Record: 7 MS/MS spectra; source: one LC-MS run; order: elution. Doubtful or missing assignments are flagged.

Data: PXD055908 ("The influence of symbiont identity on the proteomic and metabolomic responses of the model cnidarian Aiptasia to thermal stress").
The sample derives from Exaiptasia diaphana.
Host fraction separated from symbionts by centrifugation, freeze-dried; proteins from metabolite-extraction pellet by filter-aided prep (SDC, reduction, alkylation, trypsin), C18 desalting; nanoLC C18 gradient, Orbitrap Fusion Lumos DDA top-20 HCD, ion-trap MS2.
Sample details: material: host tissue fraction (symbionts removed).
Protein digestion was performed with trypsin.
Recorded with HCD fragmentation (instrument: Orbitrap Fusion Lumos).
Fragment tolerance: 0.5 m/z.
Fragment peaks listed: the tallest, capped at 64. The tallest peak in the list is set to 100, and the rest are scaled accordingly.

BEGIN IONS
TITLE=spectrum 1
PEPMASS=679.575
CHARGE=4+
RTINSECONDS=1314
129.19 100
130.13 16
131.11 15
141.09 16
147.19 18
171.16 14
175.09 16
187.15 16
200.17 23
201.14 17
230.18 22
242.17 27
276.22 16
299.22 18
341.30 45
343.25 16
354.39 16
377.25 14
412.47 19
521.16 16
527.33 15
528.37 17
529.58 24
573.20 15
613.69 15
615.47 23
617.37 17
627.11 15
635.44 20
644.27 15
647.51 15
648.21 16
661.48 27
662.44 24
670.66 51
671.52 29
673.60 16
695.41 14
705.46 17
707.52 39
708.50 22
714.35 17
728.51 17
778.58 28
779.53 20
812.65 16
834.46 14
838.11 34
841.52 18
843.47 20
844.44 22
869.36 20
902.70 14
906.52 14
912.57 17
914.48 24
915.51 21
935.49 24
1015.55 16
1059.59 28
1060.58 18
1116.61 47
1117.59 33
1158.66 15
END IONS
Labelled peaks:
mz,ion
1116.61,y19²⁺
838.11,y14²⁺
1059.59,y9
242.17,b5²⁺
230.18,a3
635.44,y5
1060.58,y9 M+1
841.52,b8
912.57,b9
617.37,y5-H2O
187.15,b2
276.22,y2
902.70,y15²⁺
377.25,y3
695.41,b7-H2O
Possible peptides:
1. ADAKPETQAETQEEKPVEVEETKE (fairly confident, 90%)
Formula: C113H183N29O48
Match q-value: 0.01
Specificity: one end was not made by the enzyme

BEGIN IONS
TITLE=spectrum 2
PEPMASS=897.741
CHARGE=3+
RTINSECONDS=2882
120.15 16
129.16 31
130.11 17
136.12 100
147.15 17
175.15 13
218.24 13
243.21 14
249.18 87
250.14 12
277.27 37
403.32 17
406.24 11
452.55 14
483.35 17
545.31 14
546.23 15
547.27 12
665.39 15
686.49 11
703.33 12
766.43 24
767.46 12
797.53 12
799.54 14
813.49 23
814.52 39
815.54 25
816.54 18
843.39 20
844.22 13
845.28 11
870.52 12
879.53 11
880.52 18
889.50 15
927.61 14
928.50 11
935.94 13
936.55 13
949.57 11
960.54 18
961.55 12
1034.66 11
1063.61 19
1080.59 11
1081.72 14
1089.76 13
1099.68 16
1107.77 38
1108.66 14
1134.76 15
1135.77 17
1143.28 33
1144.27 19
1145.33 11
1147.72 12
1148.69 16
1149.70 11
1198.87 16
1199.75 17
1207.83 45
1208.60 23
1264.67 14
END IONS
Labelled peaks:
mz,ion
136.12,imm. Y
249.18,a2
1207.83,y21²⁺
1107.77,y19²⁺
277.27,b2
1143.28,y20²⁺
129.16,y1-H2O
766.43,y7
960.54,y9
1135.77,b19-H2O²⁺
147.15,y1
403.32,y4
120.15,imm. F
665.39,y6
545.31,b9²⁺
218.24,y2
935.94,y16²⁺
767.46,y7 M+1
961.55,y9 M+1
406.24,b3
879.53,y15²⁺
686.49,y12²⁺
Possible peptides:
1. YLEANNDIRDDYTFGHTFDNAAK selected as M+1 (fairly confident, 95%)
Formula: C118H168N32O41
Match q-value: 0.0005

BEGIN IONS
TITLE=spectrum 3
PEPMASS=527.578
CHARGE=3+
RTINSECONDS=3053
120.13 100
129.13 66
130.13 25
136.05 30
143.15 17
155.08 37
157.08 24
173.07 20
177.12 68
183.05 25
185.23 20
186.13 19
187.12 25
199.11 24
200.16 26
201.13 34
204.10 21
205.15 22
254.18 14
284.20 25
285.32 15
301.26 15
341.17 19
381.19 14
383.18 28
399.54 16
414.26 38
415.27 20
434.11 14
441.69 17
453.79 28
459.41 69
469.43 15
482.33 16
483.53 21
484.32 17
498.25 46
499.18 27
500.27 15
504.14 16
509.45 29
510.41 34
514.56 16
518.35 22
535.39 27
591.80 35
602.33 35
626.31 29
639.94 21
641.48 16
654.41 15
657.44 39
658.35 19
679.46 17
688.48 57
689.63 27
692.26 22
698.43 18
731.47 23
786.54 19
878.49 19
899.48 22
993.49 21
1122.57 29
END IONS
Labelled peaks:
mz,ion
120.13,imm. F
459.41,y12³⁺
177.12,a2
129.13,y1-H2O
688.48,y12²⁺
602.33,y5
1122.57,y9
187.12,b2-H2O or y2-NH3
284.20,b3-H2O
731.47,y6
205.15,b2
204.10,y2
639.94,y11²⁺
993.49,y8
341.17,y3
878.49,y7
Possible peptides:
1. GFPGVEDFENFHGK selected as M+1 (confident, 99%)
Formula: C73H98N18O22
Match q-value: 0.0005

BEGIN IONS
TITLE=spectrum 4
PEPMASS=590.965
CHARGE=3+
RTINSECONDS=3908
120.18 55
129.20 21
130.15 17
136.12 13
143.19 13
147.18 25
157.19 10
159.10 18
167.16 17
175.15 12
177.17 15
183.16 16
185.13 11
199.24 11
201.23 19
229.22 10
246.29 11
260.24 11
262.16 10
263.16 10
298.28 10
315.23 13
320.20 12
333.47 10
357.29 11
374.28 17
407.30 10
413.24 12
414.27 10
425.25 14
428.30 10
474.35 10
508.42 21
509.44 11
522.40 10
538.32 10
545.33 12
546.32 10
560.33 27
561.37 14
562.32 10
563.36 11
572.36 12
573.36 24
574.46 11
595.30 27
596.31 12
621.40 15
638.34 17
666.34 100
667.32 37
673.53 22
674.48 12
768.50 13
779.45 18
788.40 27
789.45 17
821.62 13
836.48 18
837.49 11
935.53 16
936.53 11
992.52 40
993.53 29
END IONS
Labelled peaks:
mz,ion
666.34,b6
120.18,imm. F
992.52,y8
667.32,b6 M+1
993.53,y8 M+1
595.30,b5
560.33,y4
788.40,y6
147.18,y1
673.53,y5
836.48,b8
779.45,b7
159.10,imm. W
638.34,a6
789.45,y6 M+1
374.28,y3
167.16,a1
935.53,y7
425.25,b3
674.48,y5 M+1
596.31,b5 M+1
357.29,y3-NH3
936.53,y7 M+1
246.29,y2
837.49,b8 M+1
298.28,b5²⁺
229.22,y2-NH3
538.32,b4
Possible peptides:
1. [Carbamidomethyl]-HDDIGAIGFDLWQVK (tentative, 40%)
2. H[Carbamidomethyl]DDIGAIGFDLWQVK (doubtful, 25%)
The doubt is over which residue is modified.

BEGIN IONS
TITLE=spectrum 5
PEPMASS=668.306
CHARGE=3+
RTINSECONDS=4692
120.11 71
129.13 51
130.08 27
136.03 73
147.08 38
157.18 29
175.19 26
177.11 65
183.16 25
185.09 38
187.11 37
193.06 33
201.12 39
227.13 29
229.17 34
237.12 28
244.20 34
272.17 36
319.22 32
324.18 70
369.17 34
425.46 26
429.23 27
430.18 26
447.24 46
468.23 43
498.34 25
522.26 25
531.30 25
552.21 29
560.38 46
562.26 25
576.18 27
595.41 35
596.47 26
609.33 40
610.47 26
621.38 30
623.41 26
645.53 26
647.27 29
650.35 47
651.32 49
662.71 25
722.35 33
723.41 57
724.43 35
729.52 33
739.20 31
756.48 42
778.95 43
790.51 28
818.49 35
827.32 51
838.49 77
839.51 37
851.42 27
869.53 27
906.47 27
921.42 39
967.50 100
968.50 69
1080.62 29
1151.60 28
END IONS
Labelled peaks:
mz,ion
967.50,y8
838.49,y7
136.03,imm. Y
120.11,imm. F
968.50,y8 M+1
723.41,y6
447.24,y4
560.38,y5
609.33,b5
921.42,b8
839.51,y7 M+1
724.43,y6 M+1
722.35,b6
319.22,y3
157.18,y1-H2O
552.21,b4
1080.62,y9
1151.60,y10
429.23,y4-H2O
576.18,y10²⁺
175.19,y1
Possible peptides:
1. C[Carbamidomethyl]DFEGLQAIEDYLQSGR selected as M+2 (confident, 99%)
Formula: C85H129N23O31S
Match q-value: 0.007

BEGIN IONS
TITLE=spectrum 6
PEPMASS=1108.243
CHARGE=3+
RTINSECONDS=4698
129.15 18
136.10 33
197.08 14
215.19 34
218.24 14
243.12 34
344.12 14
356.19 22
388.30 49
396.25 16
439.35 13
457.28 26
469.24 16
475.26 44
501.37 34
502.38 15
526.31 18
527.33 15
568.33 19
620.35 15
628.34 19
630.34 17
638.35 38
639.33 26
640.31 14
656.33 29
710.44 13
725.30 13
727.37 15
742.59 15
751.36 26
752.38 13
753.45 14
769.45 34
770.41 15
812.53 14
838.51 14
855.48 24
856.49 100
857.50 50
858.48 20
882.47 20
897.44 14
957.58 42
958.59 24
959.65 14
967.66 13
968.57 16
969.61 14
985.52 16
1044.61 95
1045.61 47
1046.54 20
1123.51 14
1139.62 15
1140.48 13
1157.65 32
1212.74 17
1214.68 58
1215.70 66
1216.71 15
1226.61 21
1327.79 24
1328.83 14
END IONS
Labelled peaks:
mz,ion
856.49,y8
1044.61,y10
1214.68,y12
857.50,y8 M+1
388.30,y4
1045.61,y10 M+1
475.26,b4-H2O
957.58,y9
638.35,b5-H2O
769.45,b6
215.19,a2
243.12,b2
501.37,y5
136.10,imm. Y
1157.65,y11
656.33,b5
751.36,b6-H2O
1327.79,y13
958.59,y9 M+1
882.47,b7
628.34,a5
129.15,y1-H2O
630.34,y6
1139.62,b9 or b19²⁺
502.38,y5 M+1
770.41,b6 M+1
218.24,y2
838.51,y8-H2O
1328.83,y13 M+1
812.53,b13²⁺
752.38,b6-H2O M+1
Possible peptides:
1. EIYSYILQEC[Carbamidomethyl]KPVIEELGISTPEELGLAK selected as M+1 (confident, 99%)
Formula: C150H241N33O49S
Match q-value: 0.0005

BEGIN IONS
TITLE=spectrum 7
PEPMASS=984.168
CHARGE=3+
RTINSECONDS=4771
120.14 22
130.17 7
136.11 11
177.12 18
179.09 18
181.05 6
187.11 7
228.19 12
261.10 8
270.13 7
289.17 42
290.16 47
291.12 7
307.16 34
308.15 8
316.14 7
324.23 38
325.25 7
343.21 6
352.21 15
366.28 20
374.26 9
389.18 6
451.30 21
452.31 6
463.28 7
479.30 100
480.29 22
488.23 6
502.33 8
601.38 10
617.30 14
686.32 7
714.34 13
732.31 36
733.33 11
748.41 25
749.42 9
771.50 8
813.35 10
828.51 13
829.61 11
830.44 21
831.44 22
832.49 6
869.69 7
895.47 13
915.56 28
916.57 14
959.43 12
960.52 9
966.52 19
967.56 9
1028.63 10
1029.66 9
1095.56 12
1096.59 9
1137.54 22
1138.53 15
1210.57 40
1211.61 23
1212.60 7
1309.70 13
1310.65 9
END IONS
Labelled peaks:
mz,ion
1210.57,y23²⁺
915.56,y9
120.14,imm. F
916.57,y9 M+1
828.51,y8
714.34,y6
228.19,y2-H2O
136.11,imm. Y
1028.63,y10
813.35,b16-H2O²⁺
601.38,y5
374.26,y3
1029.66,y10 M+1
502.33,y4
771.50,y7
130.17,y1-NH3
270.13,b3
316.14,b6²⁺
Possible peptides:
1. VLGPYTFSIGDTTGFSDYISGGIVQQVK selected as M+1 (fairly confident, 90%)
Formula: C135H205N31O43
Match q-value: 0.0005